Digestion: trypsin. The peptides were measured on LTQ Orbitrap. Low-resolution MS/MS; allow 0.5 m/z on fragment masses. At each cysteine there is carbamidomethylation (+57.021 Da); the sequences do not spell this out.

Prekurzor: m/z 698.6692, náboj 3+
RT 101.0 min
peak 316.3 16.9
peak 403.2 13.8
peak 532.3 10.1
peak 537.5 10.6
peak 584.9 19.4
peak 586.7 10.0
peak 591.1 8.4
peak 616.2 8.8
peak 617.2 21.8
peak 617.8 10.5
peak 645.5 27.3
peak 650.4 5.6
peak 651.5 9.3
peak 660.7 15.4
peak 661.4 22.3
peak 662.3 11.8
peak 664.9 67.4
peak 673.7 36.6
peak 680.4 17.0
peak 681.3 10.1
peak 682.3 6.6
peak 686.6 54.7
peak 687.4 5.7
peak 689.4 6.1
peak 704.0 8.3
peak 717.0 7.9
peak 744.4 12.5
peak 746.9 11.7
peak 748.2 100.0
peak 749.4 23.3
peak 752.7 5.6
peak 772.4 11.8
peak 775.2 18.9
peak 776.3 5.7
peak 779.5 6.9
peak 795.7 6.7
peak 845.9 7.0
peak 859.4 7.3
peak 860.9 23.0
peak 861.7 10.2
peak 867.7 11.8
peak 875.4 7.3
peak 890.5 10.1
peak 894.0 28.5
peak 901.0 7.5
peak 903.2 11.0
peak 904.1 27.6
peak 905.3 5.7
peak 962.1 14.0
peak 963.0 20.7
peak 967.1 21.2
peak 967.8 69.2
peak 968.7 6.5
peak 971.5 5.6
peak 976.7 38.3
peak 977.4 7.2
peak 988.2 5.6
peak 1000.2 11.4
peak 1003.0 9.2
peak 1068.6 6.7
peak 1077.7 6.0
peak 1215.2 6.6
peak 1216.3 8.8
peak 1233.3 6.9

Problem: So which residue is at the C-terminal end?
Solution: Lysine, symbol K.

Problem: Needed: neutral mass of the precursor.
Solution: It is 2092.986 Da, since (m/z − 1.00728) × 3 gives that value.

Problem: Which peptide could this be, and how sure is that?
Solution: AAFDDAIAELDTLSEESYK(+6)
Chance of being right: 99%

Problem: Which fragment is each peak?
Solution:
  316.3 y(2)
  403.2 y(3)
  532.3 y(4)
  586.7 y(10)-18^2
  591.1 b(6)
  617.2 b(12)^2
  660.7 y(11)^2
  661.4 y(5)
  662.3 y(5) 13C
  664.9 b(13)-18^2
  673.7 b(13)^2
  748.2 y(6)
  749.4 y(6) 13C
  752.7 y(13)^2
  775.2 b(8)
  776.3 b(8) 13C
  894.0 y(16)-18^2
  903.2 y(16)^2
  971.5 b(18)^2
  976.7 y(17)^2
  1003.0 y(18)-18^2
  1077.7 y(9)

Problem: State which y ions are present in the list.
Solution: y2, y3, y4, y5, y6, y9, y11, y13, y16 and y17.